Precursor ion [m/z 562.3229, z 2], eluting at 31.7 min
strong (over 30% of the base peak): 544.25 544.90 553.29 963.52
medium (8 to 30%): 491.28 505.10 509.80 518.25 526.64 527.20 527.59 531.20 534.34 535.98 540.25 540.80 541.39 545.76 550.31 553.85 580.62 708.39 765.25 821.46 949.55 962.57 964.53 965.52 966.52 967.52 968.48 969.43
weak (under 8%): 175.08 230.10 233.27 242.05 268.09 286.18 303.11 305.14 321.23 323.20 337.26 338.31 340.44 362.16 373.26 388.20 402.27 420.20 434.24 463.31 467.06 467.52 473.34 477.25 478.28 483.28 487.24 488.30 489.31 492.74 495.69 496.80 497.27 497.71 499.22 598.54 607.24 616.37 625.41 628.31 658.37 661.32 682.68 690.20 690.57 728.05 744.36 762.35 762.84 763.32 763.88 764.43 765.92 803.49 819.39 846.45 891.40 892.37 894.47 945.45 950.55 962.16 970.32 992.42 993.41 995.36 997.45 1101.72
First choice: [TMTpro]-GTSGTIQR
Certainty: 0.99
Chemical formula: C40[13C]7H83N13[15N]2O16
Matched intensity: 21%
Bonds covered: 7 of 7
Protein: Uncharacterized protein (KY5_0031c, A0A291Q0B8)
Protein's organism: Streptomyces formicae
Explained peaks: parent-H2O++ at 553.29 | b7 at 949.55 | b6 at 821.46 | b3 at 550.31 | b5 at 708.39 | y4-H2O at 499.22 | y2-NH3 at 286.18 | b6-H2O at 803.49 | y1 at 175.08 | b4 at 607.24 | y7 at 762.35 | b2 at 463.31 | y6 at 661.32 | b1 at 362.16 | y2 at 303.11 | y7-H2O at 744.36 | b7 iso1 at 950.55

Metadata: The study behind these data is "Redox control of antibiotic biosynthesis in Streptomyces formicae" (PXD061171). Sample: Streptomyces formicae. Conditions of this sample: material: whole-cell biomass; medium: SFM agar; time: 5 days growth. Digestion was done with trypsin. Precursors were fragmented using CID; instrument: Orbitrap Eclipse. Low-resolution MS/MS; allow 0.5 m/z on fragment masses.